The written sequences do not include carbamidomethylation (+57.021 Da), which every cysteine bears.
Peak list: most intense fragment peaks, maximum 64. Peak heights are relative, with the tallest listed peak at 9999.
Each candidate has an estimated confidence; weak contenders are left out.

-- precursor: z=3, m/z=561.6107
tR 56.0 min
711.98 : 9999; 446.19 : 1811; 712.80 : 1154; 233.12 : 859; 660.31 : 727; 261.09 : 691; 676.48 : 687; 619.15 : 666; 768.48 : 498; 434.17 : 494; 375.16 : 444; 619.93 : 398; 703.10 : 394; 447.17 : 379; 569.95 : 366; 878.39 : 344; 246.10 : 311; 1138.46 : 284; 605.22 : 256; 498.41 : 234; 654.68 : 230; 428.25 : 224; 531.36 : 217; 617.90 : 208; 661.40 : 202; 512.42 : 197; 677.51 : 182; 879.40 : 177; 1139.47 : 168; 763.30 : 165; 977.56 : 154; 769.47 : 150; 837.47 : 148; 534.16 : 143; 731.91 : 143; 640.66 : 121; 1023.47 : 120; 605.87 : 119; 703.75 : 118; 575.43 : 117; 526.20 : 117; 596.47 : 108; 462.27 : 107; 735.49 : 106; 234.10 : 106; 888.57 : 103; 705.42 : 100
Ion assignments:
ion	m/z
a2	233.12
y2	246.10
b2	261.09
y3	375.16
y4-18	428.25
y4	446.19
b9(2+)	569.95
b11(2+)	654.68
y6	660.31
y6 iso1	661.40
y11(2+)	676.48
y12(2+)	711.98
y13(2+)	768.48
b8	1023.47
b9	1138.46
b9 iso1	1139.47
ID: FLADKFDWDVAEAR (confidence 99%)
Molecular formula: C78H111N19O23
Theoretical neutral mass: 1681.8100 Da
Matched intensity: 70%
Protein: Elongation factor 2 (TCDM_01229, V5DRS6)
Species: Trypanosoma cruzi
Observed mass: 1681.810 Da
Order taken from the database: D4-W8, A13-R14

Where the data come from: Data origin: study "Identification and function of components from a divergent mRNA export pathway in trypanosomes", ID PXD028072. The biological material was derived from Trypanosoma cruzi Dm28c. The sample: strain: Dm28c; genotype: wild type. Peptides were generated by digestion with trypsin. The experiment used LTQ Orbitrap XL ETD as its mass spectrometer. Fragments were measured at unit resolution, so match them within 0.5 m/z.